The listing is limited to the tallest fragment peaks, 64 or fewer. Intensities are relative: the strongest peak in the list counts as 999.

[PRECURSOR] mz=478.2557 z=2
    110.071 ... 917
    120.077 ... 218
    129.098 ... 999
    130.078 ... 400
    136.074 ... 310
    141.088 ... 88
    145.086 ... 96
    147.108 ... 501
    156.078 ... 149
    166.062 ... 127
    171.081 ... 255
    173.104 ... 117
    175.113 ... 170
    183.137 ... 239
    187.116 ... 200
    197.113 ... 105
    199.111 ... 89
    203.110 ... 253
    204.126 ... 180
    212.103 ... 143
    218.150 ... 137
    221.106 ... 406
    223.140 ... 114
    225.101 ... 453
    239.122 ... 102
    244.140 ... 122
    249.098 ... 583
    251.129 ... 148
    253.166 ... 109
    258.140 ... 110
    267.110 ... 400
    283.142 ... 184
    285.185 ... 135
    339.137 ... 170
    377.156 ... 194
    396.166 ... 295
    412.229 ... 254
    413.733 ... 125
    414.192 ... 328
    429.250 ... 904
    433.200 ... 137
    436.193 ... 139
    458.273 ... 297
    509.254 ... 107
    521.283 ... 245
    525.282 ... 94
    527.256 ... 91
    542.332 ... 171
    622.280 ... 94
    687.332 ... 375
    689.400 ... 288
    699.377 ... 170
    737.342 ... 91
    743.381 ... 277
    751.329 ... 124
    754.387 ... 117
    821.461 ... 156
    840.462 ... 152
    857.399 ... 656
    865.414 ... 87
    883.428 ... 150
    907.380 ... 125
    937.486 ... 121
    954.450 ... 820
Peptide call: EHFIPNAK
Posterior probability: 99%
Modified residues: none
Calculated monoisotopic mass: 954.4923 Da
Mass error: +4.7 ppm
Matched intensity: 26%
Cleavages seen: 5 of 7
Neutral mass: 954.497 Da
Order not shown by the fragments: P5-N6, A7-K8
Fragment matches: 110.071: immonium H | 218.150: y2 | 249.098: b2-H2O | 267.110: b2 | 283.142: internal PNA | 396.166: b3-H2O | 413.733: y7^2+ | 429.250: y4 | 509.254: b4-H2O | 527.256: b4 | 542.332: y5 | 689.400: y6

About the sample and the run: For digestion, trypsin was used.